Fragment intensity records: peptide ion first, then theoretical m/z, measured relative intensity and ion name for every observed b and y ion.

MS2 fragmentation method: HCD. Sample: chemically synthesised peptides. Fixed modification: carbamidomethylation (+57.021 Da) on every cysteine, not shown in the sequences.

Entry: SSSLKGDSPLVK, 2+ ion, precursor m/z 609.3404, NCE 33
147.113,67 y1
175.071,14 b2
246.181,51 y2
262.103,30 b3
359.265,5 y3
375.187,9 b4
381.685,3 b8^2+
422.250,27 y8^2+
430.211,19 b9^2+
456.318,19 y4
478.792,12 y9^2+
486.753,3 b10^2+
503.282,4 b5
522.308,27 y10^2+
536.288,1 b11^2+
543.350,40 y5
560.304,5 b6
565.824,14 y11^2+
658.377,8 y6
675.331,19 b7
715.398,100 y7
762.363,40 b8
843.493,54 y8
859.416,2 b9
956.578,9 y9
972.500,37 b10
1043.609,9 y10
1071.568,11 b11
1130.642,1 y11

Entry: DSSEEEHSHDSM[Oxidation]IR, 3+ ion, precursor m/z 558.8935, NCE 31
175.119,9 y1
203.066,22 b2
387.682,3 y6^2+
431.198,6 y7^2+
499.727,15 y8^2+
522.270,8 y4
564.249,13 y9^2+
628.770,35 y10^2+
637.297,8 y5
693.291,42 y11^2+
736.807,100 y12^2+
774.356,7 y6
780.323,8 y13^2+
861.388,6 y7
998.447,2 y8

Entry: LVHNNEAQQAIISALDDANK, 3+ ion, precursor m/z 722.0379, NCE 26
131.081,1 y2^2+
147.113,3 y1
213.160,1 b2
261.156,8 y2
332.193,6 y3
350.219,2 b3
354.177,3 b6^2+
389.696,5 b7^2+
417.204,1 y8^2+
447.220,11 y4
453.725,15 b8^2+
464.262,1 b4
473.746,4 y9^2+
517.754,46 b9^2+
530.288,2 y10^2+
553.273,100 b10^2+
562.247,19 y5
578.305,2 b5
609.815,24 b11^2+
629.836,2 y12^2+
666.357,6 b12^2+
675.331,31 y6
693.865,1 y13^2+
707.347,9 b6
709.873,4 b13^2+
745.392,1 b14^2+
746.368,36 y7
778.384,14 b7
833.400,85 y8
859.447,1 b16^2+
906.443,16 b8
946.484,76 y9
976.477,1 y18^2+
1034.501,6 b9
1059.568,24 y10
1105.538,28 b10
1130.605,11 y11
1218.623,14 b11
1258.664,3 y12
1331.707,1 b12

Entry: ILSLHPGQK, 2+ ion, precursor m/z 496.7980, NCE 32
147.113,5 y1
227.175,22 b2
275.171,2 y2
283.656,4 y5^2+
314.207,7 b3
332.193,7 y3
340.198,2 y6^2+
383.714,12 y7^2+
427.292,1 b4
429.246,100 y4
440.256,20 y8^2+
564.350,4 b5
566.305,18 y5
679.389,8 y6
718.425,1 b7
766.421,86 y7
846.483,1 b8
879.505,23 y8

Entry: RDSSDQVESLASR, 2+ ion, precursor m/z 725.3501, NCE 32
175.119,44 y1
262.151,7 y2
272.135,26 b2
333.188,4 y3
345.146,2 b6^2+
359.167,5 b3
394.680,4 b7^2+
446.199,4 b4
446.272,4 y4
459.202,6 b8^2+
502.718,6 b9^2+
533.304,36 y5
561.226,100 b5
638.294,1 b12^2+
662.347,9 y6
689.285,14 b6
761.415,6 y7
788.353,13 b7
889.474,71 y8
917.396,27 b8
1004.428,14 b9
1091.533,5 y10
1117.512,9 b10
1178.565,20 y11
1188.549,12 b11
1275.581,11 b12
1293.592,19 y12

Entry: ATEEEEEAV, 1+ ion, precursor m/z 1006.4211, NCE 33
173.092,58 b2
302.135,34 b3
431.177,100 b4
560.220,69 b5
689.262,54 b6
818.305,39 b7

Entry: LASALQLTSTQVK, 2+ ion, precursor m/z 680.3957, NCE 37
147.113,46 y1
185.128,100 b2
246.181,21 y2
272.160,76 b3
343.198,43 b4
374.240,23 y3
456.282,17 b5
475.287,34 y4
562.320,52 y5
584.340,5 b6
663.367,92 y6
776.451,77 y7
904.510,49 y8
1017.594,28 y9
1088.631,6 y10
1175.663,15 y11